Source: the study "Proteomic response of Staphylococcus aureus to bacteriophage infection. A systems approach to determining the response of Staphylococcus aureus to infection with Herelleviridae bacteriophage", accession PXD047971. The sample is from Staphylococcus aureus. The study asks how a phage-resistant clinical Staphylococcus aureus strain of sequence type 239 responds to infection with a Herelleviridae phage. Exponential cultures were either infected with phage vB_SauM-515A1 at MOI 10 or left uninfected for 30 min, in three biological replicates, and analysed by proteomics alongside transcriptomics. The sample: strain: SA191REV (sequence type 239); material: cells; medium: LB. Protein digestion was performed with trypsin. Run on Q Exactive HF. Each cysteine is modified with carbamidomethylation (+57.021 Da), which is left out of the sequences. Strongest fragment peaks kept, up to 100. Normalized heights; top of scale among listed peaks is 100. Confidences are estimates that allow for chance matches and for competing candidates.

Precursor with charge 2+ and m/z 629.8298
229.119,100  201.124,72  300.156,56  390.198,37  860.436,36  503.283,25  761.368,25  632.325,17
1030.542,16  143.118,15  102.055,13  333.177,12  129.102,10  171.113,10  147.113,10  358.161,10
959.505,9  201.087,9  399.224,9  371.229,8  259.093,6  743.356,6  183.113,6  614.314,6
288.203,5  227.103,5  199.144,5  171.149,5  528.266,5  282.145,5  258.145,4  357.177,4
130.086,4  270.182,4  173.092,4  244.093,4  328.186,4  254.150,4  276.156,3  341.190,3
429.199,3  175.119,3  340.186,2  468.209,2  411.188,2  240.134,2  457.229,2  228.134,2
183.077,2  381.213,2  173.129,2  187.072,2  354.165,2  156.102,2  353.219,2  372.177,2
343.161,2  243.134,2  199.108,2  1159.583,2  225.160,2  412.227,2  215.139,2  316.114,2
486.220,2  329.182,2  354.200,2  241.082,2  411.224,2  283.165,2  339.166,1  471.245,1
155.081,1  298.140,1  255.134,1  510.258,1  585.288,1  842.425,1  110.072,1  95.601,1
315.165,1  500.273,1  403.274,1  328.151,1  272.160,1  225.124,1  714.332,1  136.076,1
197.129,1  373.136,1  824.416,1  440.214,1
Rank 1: VEAVVEELGGEK (0.99)
Monoisotopic mass: 1257.6452 Da
Mass error: -0.2 ppm
Intensity explained: 88%
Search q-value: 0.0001
Protein match: Transcription termination/antitermination protein NusA (nusA, A0A6G4QKM0)
Protein's organism: Staphylococcus aureus
Order not shown by the fragments: none
Fragment ions: y1 = 147.11, y2 = 276.16, y3 = 333.18, y4 = 390.20, y5 = 503.28, y6 = 632.33, y7 = 761.37, y8 = 860.44, y9 = 959.51, y10 = 1030.54, y11 = 1159.58, b2 = 229.12, b3 = 300.16, b4 = 399.22, y1-18 = 129.10, y1-17 = 130.09, y2-18 = 258.15, y3-18 = 315.17, y6-18 = 614.31, y7-18 = 743.36, y8-18 = 842.43, b3-18 = 282.15, b4-18 = 381.21, a2 = 201.12, a3 = 272.16, a4 = 371.23, AV-28 internal = 143.12, AV internal = 171.11, VV-28 internal = 171.15, EA-28 internal = 173.09, EA-18 internal = 183.08, GE internal = 187.07, VV internal = 199.14, EA internal = 201.09, EL-28 internal = 215.14, EL-18 internal = 225.12, LGG internal = 228.13, EE-18 internal = 241.08, EL internal = 243.13, GGE internal = 244.09, EE internal = 259.09, AVV internal = 270.18, VVE internal = 328.19, EEL-18 internal = 354.17, ELGG internal = 357.18, VEE internal = 358.16, EEL internal = 372.18, EELG internal = 429.20, VVEE internal = 457.23, VEEL internal = 471.25, Imm-E = 102.06